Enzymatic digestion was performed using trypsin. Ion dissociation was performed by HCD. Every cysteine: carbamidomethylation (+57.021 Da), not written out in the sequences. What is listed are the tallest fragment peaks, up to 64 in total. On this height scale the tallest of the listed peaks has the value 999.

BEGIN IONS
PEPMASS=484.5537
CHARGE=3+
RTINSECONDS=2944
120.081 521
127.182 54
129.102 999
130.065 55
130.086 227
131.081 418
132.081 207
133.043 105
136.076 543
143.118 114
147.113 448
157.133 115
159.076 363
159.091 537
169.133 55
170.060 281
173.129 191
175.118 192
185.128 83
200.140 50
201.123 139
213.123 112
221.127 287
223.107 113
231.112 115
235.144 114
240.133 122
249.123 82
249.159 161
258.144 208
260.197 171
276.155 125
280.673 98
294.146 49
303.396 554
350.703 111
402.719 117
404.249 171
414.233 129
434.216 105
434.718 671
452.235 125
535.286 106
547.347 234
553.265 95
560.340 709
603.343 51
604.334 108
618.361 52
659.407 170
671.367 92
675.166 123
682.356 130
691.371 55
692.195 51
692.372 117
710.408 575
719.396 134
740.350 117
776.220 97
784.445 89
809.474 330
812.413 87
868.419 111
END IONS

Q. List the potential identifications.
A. WCDDDTVGVKEK
Probability correct: 99%

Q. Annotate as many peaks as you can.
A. 129.102 [y1-H2O] | 130.086 [y1-NH3] | 133.043 [imm. C(cam)] | 147.113 [y1] | 159.091 [imm. W] | 258.144 [y2-H2O] | 276.155 [y2] | 280.673 [y5++] | 404.249 [y3] | 414.233 [internal-GVKE] | 560.340 [y5] | 659.407 [y6] | 692.195 [b5]

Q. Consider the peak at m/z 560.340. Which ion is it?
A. m/z 560.340 is y5: the last 5 residues (GVKEK), charge 1+.

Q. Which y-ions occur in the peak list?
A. y1, y2, y3, y5 and y6.

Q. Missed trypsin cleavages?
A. Yes; the enzyme missed 1, after K10.

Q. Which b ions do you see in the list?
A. b5.